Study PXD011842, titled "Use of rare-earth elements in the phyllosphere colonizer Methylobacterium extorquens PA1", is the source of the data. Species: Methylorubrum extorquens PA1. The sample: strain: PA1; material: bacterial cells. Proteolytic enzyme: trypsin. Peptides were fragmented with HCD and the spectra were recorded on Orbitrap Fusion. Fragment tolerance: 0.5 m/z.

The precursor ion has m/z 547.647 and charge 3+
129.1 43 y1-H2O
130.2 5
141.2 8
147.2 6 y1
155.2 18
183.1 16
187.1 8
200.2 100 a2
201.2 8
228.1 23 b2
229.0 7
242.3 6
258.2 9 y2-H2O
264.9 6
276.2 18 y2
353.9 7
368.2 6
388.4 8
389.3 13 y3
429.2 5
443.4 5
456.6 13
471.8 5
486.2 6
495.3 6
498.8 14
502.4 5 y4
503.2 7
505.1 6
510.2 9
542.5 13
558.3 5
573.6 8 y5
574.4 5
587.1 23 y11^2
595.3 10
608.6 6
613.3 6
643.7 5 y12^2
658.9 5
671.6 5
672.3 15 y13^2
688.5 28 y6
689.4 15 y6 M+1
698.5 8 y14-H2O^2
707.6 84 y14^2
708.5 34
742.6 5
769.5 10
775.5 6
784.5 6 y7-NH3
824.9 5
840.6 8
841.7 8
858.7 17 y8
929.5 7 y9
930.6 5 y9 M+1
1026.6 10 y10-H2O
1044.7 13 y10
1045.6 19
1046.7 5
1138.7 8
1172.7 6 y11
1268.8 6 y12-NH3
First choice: NIAGIKDAGIDALIEK (0.99)
Monoisotopic mass: 1639.9145 Da | Share of listed intensity explained: 58% | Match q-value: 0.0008 | Residues whose order the peaks leave open: N1-I2, G9-I10